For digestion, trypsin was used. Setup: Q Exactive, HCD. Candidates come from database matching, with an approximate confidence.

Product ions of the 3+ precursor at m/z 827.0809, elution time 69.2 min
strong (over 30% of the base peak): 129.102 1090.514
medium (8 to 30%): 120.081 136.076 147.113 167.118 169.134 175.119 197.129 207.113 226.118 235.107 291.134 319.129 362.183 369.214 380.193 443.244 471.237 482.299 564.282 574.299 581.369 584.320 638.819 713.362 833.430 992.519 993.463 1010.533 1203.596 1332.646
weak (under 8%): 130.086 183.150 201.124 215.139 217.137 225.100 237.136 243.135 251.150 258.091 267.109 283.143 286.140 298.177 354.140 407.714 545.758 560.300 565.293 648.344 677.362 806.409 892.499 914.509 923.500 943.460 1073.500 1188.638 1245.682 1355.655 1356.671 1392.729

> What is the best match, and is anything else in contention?
SFVHLEPLSHELPC[Carbamidomethyl]GQTQMIR
Certainty: 99%
Runners-up: none

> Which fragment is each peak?
120.081  imm. F
175.119  y1+
201.124  LS internal
207.113  a2+
215.139  LE-CO internal
225.100  SH internal
235.107  b2+
237.136  VH internal
243.135  LE internal
251.150  HL internal
258.091  PC[Carbamidomethyl] internal
267.109  HE internal
298.177  PLS internal
354.140  SHE internal
380.193  y6-NH3++
443.244  a4+
471.237  b4+
545.758  y9++
564.282  PLSHE internal
565.293  b10-H2O++
574.299  b10++
584.320  b5+
638.819  b11++
648.344  y5+
677.362  PLSHEL internal
713.362  b6+
833.430  y7+
923.500  b8+
992.519  b9-H2O+
993.463  y8+
1010.533  b9+
1090.514  y9+
1203.596  y10+
1332.646  y11+

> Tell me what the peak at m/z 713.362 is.
m/z 713.362 is assigned as b6+, that is, the first 6 residues (SFVHLE), charge 1+.

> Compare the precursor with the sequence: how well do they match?
Taking 827.0789 as the calculated m/z, the error equals +2.5 ppm.